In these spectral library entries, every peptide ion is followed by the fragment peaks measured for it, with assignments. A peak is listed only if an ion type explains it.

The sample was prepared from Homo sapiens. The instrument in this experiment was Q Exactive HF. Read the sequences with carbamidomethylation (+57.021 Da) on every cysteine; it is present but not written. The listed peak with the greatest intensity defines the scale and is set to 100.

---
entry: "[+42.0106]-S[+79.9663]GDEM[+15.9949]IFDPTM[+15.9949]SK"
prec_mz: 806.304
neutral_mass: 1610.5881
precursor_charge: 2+
msms:
  102.055: 11  # imm. E
  120.081: 19  # imm. F
  129.102: 68  # y1-H2O+
  130.086: 9  # y1-NH3+
  147.113: 12  # y1+
  169.061: 12  # b2-H3PO4+
  171.113: 5  # int PT-CO
  185.092: 9  # int DP-CO
  199.108: 5  # int PT
  213.087: 7  # int DP
  234.145: 11  # y2+
  245.077: 7  # int DE
  259.075: 7  # int EM[+15.9949]-H2O
  277.085: 11  # int EM[+15.9949]
  284.088: 50  # b3-H3PO4+
  381.180: 11  # y3+
  392.112: 7  # int DEM[+15.9949]
  413.131: 39  # b4-H3PO4+
  482.229: 6  # y4+
  515.283: 44  # y5-CH4SO+
  560.166: 100  # b5-H3PO4+
  561.268: 11  # y5-H2O+
  579.281: 79  # y5+
  630.309: 11  # y6-CH4SO+
  673.250: 14  # b6-H3PO4+
  694.307: 22  # y6+
  777.375: 20  # y7-CH4SO+
  841.375: 26  # y7+
  890.461: 7  # y8-CH4SO+
  954.457: 13  # y8+
  1037.496: 8  # y9-CH4SO+
Estimated probability: 0.99